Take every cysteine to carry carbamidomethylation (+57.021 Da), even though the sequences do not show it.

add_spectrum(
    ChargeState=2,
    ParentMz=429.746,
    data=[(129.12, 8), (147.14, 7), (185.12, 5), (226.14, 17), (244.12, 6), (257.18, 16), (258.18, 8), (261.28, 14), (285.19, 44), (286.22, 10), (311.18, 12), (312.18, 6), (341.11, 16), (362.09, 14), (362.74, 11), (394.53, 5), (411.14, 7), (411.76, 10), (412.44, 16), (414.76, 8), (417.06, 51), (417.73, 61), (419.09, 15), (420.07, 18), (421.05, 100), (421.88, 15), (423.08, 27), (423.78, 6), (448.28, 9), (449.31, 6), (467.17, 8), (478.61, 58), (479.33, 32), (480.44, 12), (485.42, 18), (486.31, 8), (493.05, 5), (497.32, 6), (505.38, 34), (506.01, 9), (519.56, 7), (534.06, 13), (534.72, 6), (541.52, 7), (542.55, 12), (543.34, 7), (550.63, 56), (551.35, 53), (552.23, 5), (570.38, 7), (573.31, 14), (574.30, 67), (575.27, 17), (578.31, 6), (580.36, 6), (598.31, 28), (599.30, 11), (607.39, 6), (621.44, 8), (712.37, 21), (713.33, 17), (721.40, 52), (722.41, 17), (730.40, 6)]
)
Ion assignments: 147.14 is y1, 261.28 is y2, 574.30 is y5, 721.40 is y6, 285.19 is b2, 598.31 is b5, 712.37 is b6, 129.12 is y1-H2O, 467.17 is b4-H2O, 580.36 is b5-H2O, 257.18 is a2, 570.38 is a5, 421.05 is precursor-H2O^2, 575.27 is y5+i, 599.30 is b5+i, 722.41 is y6+i
Likeliest peptide: HFSLLNK
Est. probability: 0.99
Also possible: none
Molecular formula: C40H63N11O10; Calculated mass: 857.4759 Da; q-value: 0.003; Observed mass: 857.477 Da; Order taken from the database: S3-L5

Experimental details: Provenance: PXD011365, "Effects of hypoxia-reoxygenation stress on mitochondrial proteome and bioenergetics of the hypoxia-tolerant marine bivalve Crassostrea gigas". The sample was sourced from Magallana gigas. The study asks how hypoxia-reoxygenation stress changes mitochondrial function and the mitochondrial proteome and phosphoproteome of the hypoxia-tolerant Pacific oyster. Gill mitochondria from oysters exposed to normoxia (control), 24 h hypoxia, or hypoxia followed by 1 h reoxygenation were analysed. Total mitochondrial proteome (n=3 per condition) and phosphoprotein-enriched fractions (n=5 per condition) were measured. Experimental condition: material: gill mitochondria; extract: phosphoprotein-enriched mitochondrial proteins. Digestion of the proteins employed trypsin. Fragment tolerance: 0.5 m/z.